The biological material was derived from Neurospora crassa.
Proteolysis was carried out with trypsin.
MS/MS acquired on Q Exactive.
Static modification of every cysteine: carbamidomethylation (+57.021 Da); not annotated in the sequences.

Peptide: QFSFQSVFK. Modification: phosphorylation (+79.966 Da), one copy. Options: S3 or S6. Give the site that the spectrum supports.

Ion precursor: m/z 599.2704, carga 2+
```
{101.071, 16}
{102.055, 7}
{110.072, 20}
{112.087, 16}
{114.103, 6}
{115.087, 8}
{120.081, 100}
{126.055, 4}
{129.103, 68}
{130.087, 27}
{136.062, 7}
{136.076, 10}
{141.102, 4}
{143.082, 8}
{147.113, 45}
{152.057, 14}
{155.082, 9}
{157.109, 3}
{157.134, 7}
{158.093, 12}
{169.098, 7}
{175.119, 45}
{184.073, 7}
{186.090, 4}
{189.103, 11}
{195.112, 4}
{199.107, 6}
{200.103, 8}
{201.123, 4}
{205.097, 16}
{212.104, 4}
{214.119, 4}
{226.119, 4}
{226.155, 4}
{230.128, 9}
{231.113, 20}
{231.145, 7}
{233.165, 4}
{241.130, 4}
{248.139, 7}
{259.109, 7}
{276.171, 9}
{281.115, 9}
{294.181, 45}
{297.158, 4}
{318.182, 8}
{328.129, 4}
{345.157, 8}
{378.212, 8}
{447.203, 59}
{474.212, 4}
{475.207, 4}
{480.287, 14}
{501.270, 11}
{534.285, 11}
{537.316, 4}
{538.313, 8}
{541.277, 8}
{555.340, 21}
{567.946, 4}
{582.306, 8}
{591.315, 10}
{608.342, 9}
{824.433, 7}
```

The modification is placed on S3, which gives QFS[Phospho]FQSVFK. On the basis of y6++ at 378.212, y4 at 480.287 and y5 at 608.342, the site that fits is S3, not S6.

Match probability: 0.99
Peak annotations: 101.071 (a1); 120.081 (F immonium); 129.103 (y1-H2O); 130.087 (y1-NH3); 147.113 (y1); 248.139 (a2); 259.109 (b2-NH3); 276.171 (y2-H2O); 294.181 (y2); 345.157 (b3-H3PO4); 378.212 (y6++); 480.287 (y4); 591.315 (y5-NH3); 608.342 (y5); 824.433 (y7-H3PO4)